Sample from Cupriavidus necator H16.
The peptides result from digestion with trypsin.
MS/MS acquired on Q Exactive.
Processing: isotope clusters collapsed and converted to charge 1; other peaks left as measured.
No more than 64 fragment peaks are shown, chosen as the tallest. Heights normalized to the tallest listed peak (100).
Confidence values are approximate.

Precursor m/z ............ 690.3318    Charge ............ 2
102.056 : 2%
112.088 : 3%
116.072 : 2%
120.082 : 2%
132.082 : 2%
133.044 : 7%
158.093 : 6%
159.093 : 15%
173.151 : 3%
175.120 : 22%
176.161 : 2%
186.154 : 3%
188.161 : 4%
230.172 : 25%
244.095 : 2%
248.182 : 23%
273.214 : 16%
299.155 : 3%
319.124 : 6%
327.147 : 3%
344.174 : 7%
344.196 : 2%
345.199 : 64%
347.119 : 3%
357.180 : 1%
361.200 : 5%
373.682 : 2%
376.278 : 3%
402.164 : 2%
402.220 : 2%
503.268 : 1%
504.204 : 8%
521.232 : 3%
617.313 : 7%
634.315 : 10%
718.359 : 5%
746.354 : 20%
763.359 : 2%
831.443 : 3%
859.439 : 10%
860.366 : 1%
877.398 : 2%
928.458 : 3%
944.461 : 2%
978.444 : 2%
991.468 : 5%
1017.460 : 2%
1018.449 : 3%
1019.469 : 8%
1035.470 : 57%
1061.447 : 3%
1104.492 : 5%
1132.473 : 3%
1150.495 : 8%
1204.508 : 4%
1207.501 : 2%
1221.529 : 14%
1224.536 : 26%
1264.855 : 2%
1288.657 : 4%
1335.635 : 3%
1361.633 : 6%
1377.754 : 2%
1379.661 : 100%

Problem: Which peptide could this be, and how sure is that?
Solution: [+229.1629]-N[+0.9840]GTNELC[+57.0215]WR, very high

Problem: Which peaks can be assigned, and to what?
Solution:
* 102.056 = imm(E)
* 112.088 = imm(R-NH3)
* 133.044 = imm(C(cam))
* 158.093 = y1-NH3+
* 159.093 = imm(W)
* 175.120 = y1+
* 230.172 = tag ion
* 244.095 = internal-NE
* 319.124 = internal-C[+57.0215]W-CO
* 344.174 = y2-NH3+
* 345.199 = b1+
* 347.119 = internal-C[+57.0215]W
* 357.180 = internal-NEL
* 361.200 = y2+
* 402.164 = internal-GTNE
* 402.220 = b2+
* 503.268 = b3+
* 504.204 = y3-NH3+
* 521.232 = y3+
* 617.313 = b4+
* 634.315 = y4+
* 718.359 = a5+
* 746.354 = b5+
* 763.359 = y5+
* 831.443 = a6+
* 859.439 = b6+
* 877.398 = y6+
* 978.444 = y7+
* 1017.460 = y8-H2O+
* 1018.449 = y8-NH3+
* 1019.469 = b7+
* 1035.470 = y8+
* 1379.661 = parent+